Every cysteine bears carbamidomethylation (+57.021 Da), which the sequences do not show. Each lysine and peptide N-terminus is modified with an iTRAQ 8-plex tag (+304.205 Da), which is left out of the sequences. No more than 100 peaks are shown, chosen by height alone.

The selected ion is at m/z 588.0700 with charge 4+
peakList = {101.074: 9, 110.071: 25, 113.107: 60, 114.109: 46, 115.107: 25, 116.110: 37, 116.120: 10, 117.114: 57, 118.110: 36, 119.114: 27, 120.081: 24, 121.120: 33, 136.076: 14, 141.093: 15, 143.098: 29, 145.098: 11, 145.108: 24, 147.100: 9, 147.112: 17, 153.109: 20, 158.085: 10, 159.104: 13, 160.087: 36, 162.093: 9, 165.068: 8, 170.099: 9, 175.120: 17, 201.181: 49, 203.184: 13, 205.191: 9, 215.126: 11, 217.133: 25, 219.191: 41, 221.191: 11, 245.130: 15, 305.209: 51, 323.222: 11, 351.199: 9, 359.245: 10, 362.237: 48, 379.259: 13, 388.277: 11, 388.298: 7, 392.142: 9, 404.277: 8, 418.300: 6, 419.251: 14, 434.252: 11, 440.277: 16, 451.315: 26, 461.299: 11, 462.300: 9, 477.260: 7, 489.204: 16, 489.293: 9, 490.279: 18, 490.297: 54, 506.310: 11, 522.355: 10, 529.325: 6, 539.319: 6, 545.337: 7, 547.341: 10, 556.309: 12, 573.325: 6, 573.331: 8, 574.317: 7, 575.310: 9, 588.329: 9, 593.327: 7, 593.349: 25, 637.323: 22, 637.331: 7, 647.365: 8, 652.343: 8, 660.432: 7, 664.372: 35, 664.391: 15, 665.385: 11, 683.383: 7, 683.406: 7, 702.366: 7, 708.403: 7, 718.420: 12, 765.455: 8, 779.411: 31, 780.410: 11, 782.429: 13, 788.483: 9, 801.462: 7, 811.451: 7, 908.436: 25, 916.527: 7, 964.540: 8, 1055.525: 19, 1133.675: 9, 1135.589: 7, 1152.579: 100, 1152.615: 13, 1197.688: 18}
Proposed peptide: GQM[Oxidation]QKPFEDASFALR - probable, 90%
Modifications: oxidation on M3
Formula: C90[13C]14H165N27[15N]2O30S
Calculated mass: 2348.2408 Da
Cleavages seen: 12 of 14
Assignments:
m/z 1152.58: y10
m/z 113.11: reporter ion
m/z 117.11: reporter ion
m/z 490.30: b2
m/z 362.24: b1
m/z 114.11: reporter ion
m/z 116.11: reporter ion
m/z 118.11: reporter ion
m/z 664.37: y6
m/z 121.12: reporter ion
m/z 779.41: y7
m/z 119.11: reporter ion
m/z 115.11: reporter ion
m/z 908.44: y8
m/z 593.35: y5
m/z 1055.53: y9
m/z 1197.69: b5
m/z 175.12: y1
m/z 489.20: int(PFED)
m/z 506.31: y4
m/z 780.41: y7 13C
m/z 359.25: y3
m/z 116.12: reporter ion
m/z 489.29: y4-NH3
m/z 647.37: y6-NH3
m/z 573.33: b3-CH4SO
m/z 708.40: int(M[Oxidation]QK)
m/z 637.33: b3

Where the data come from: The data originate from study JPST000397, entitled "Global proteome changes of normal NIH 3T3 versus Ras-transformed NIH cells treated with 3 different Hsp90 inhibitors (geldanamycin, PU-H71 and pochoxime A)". Sample source (organism): Mus musculus. Sample details: material: cultured fibroblast cells; time: 24 h treatment; medium: DMEM with 10% fetal bovine serum; mixed in run: normal NIH-3T3 and Ras-transformed NIH-3T3 cells treated with vehicle (DMSO), geldanamycin, PU-H71 or pochoxime A. Digestion enzyme: trypsin. For these measurements the instrument was TripleTOF 5600.